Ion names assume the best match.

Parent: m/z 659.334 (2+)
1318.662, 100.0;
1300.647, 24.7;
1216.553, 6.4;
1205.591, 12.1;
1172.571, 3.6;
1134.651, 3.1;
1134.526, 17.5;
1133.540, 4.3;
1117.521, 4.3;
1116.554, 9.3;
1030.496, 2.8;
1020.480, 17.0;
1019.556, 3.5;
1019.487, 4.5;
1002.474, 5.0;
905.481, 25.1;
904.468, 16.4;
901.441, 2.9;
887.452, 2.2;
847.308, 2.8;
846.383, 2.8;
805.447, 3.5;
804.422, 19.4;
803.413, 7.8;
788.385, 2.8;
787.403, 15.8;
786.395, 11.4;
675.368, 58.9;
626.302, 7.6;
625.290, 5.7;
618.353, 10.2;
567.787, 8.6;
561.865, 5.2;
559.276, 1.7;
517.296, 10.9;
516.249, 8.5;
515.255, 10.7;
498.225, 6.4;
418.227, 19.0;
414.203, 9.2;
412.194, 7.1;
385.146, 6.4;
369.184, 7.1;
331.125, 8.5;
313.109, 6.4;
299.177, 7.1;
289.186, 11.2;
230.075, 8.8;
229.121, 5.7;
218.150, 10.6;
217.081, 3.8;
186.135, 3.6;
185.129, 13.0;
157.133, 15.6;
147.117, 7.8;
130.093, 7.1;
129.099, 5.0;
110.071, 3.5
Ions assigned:
675.368  y7+
418.227  y4+
904.468  y9+
157.133  a2+
185.129  b2+
786.395  y8-NH3+
289.186  y3+
517.296  y5+
515.255  b5+
218.150  y2+
618.353  y6+
414.203  b4+
331.125  internal NDT
803.413  y8+
299.177  b3+
498.225  b5-NH3+
625.290  b6-H2O+
1002.474  y10-NH3+
1019.487  y10+
1133.540  y11+
887.452  y9-NH3+
Proposed peptide: LANDTQGTVEAAK
Posterior probability: 0.99
Modified residues: none | Elemental formula: C54H92N16O22 | Calculated monoisotopic mass: 1316.6572 Da | Bonds covered: 10 of 12 | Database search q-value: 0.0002

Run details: The study asks how abscisic acid signalling through protein phosphorylation changes during after-ripening, when barley seed dormancy is lost. Phosphoproteomes of embryos from barley grains were compared. Embryos isolated from barley seeds; protein extraction, trypsin digestion, phosphopeptide enrichment by HAMMOC (hydroxy acid-modified metal oxide chromatography); LC-MS/MS on a TripleTOF 5600. Conditions of this sample: organism: Hordeum vulgare; material: seed embryo; extract: phosphopeptide enrichment (HAMMOC). Digestion protease: trypsin. For these measurements the instrument was TripleTOF 5600.